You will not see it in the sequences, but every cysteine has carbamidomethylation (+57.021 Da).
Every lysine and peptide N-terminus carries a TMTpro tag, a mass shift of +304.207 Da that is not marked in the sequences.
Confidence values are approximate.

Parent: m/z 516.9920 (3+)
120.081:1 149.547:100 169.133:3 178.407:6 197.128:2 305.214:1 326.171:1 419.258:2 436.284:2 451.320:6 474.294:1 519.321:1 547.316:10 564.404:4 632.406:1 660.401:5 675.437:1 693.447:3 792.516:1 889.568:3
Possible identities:
#1 NQLPVELK: 0.99
Elemental formula: C58[13C]14H123N13[15N]4O19; Precursor error: +0.6 ppm; Intensity explained: 27%; Bond coverage: 7 of 7; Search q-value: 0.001; Source protein: Palmitoyl-protein thioesterase ABHD10, mitochondrial (ABHD10, Q9NUJ1); Taxon: Homo sapiens; Peptide ends: one end was not made by the enzyme
Interpreted peaks: 451.320 -> y1, 564.404 -> y2, 693.447 -> y3, 792.516 -> y4, 889.568 -> y5, 419.258 -> b1, 547.316 -> b2, 660.401 -> b3, 675.437 -> y3-H2O, 436.284 -> y5-H2O++, 519.321 -> a2, 632.406 -> a3, 326.171 -> PVE internal, 305.214 -> cleaved tag

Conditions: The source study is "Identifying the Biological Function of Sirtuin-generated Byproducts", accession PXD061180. Organism: Homo sapiens. Recorded for this sample: strain: HCT116; material: cell lysate; extract: soluble fraction after 48-58 °C heat gradient; multiplexed treatments: water control, O-acetyl-ADP-ribose, ADP-ribose, nicotinamide, NAD, AMP (1 mM each). The peptides come from proteins digested with trypsin. Acquired on Orbitrap Fusion Lumos with HCD.